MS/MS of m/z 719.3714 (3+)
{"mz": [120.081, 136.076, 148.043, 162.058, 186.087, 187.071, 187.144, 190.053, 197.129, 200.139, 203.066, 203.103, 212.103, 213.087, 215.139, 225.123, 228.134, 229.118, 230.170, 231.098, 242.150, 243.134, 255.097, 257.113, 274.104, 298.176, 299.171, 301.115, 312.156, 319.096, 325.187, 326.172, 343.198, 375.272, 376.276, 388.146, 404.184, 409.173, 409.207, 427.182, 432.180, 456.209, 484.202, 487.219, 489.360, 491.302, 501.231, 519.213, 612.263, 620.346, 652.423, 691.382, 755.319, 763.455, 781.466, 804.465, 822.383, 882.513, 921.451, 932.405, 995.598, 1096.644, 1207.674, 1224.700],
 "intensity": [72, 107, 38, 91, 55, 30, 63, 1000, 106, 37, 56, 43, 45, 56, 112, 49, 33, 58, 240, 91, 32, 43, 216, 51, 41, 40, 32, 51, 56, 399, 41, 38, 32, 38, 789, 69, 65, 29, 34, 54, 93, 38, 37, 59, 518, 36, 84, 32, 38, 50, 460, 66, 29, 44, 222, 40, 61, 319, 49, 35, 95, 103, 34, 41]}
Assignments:
376.276 → y1 +K(+229.16)
489.360 → y2 +L
652.423 → y3 +Y
781.466 → y4 +E
882.513 → y5 +T
995.598 → y6 +L
1096.644 → y7 +T
1224.700 → y8 +Q
190.053 → b1 +(+42.01)-M(+15.99)
319.096 → b2 +E
432.180 → b3 +L
519.213 → b4 +S
932.405 → b8
763.455 → y4-H2O
1207.674 → y8-NH3
255.097 → b2-CH4SO
755.319 → b7-CH4SO
162.058 → a1
404.184 → a3
186.087 → internal AN
187.071 → internal DA
187.144 → internal TL-CO
197.129 → internal TL-H2O
200.139 → internal NL-CO
203.066 → internal SD
203.103 → internal TE-CO
213.087 → internal TE-H2O
215.139 → internal TL
225.123 → internal EL-H2O
228.134 → internal NL
231.098 → internal TE
242.150 → internal LQ
243.134 → internal EL
274.104 → internal SDA
299.171 → internal ANL
301.115 → internal DAN
325.187 → internal LQT-H2O
343.198 → internal LQT
388.146 → internal SDAN
136.076 → immonium Y
230.170 → tag ion
Top hit: (+42.01)-M(+15.99)ELSDANLQTLTEYLK(+229.16)
Confidence: very high, 99%
Calculated monoisotopic mass: 2155.0921 Da; Explained intensity: 84%; Cleavages seen: 12 of 15; Protein match: Exportin-2 (CSE1L, P55060); Position in protein: 1-16; Neutral mass: 2155.092 Da; Residues the ladder does not order: D5-L8

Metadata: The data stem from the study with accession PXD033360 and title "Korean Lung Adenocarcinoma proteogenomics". Sample origin: Homo sapiens. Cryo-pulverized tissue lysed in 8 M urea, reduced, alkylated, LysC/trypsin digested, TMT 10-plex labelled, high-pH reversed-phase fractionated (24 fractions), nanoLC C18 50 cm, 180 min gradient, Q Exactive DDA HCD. Sample conditions: material: lung tissue; clinical group: never-smoker lung adenocarcinoma without EGFR or ALK alteration; extract: tryptic peptides, high-pH reversed-phase fraction, global proteome; fraction: 11. Enzyme used for proteolysis: trypsin. For these measurements the instrument was Q Exactive and fragmentation was done by HCD.